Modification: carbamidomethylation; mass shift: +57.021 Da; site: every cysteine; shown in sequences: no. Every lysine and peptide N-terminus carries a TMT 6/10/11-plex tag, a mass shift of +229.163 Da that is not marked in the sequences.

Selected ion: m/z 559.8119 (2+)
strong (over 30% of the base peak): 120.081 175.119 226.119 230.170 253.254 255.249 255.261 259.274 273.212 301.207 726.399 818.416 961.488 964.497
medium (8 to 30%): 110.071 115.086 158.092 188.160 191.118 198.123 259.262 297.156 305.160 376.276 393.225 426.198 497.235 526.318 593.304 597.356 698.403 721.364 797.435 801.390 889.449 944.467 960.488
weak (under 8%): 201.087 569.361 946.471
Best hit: APQAEAFR (0.99)
Modifications: only the fixed ones; Elemental formula: C47[13C]4H80N13[15N]O14; Calculated monoisotopic mass: 1117.6083 Da; Mass error: +0.8 ppm; Matched intensity: 51%; Backbone bonds with an ion: 7 of 7; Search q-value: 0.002; Protein's organism: Mytilus galloprovincialis; Neutral mass: 1117.609 Da; Residues the ladder does not order: none
Ions assigned: immonium F = 120.081, y1-NH3 = 158.092, y1 = 175.119, cleaved tag = 230.170, a1 = 273.212, y5 2+ = 297.156, b1 = 301.207, y2-NH3 = 305.160, y3 = 393.225, internal-PQAE = 426.198, internal-PQAEA = 497.235, b3 = 526.318, a4 = 569.361, y5 = 593.304, b4 = 597.356, a5 = 698.403, y6 = 721.364, b5 = 726.399, b6 = 797.435, y7-NH3 = 801.390, y7 = 818.416

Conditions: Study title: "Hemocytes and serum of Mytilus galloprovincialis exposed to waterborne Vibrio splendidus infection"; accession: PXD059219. Organism(s): Mytilus galloprovincialis. The peptides result from digestion with trypsin. Analysis was carried out on LTQ Orbitrap Elite.